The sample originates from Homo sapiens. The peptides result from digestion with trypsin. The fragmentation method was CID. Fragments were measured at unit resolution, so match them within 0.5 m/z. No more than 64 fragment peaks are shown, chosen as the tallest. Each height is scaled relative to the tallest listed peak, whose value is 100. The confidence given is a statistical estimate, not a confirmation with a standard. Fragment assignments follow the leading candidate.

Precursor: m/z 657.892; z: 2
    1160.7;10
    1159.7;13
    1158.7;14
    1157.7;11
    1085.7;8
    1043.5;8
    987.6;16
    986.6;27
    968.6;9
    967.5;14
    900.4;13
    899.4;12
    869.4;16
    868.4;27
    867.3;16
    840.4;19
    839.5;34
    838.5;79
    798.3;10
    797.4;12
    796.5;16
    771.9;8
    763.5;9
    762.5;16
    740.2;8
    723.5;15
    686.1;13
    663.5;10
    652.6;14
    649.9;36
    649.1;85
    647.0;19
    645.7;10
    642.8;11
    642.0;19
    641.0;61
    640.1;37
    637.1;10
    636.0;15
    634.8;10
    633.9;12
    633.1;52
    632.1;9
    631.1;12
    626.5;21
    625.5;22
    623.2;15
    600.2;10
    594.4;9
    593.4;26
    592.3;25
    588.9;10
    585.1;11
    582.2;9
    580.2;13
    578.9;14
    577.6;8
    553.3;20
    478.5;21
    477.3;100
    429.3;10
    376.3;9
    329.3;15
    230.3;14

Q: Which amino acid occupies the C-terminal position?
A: K (lysine).

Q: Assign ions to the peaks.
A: y1 = 376.3; y2 = 477.3; y3 = 592.3; y4 = 663.5; y5 = 762.5; y6 = 899.4; y7 = 986.6; b1 = 329.3; b3 = 553.3; b5 = 723.5; b6 = 838.5; precursor-H2O^2+ = 649.1; y2 13C = 478.5; y5 13C = 763.5; b6 13C = 839.5; y7 13C = 987.6

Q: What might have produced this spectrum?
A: [TMT6plex]-VSHVADTK[TMT6plex] (confidence 0.99)

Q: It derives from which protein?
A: Melanoma-associated antigen D2 (MAGED2, Q9UNF1), residues 126 to 133.

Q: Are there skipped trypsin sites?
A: No, none.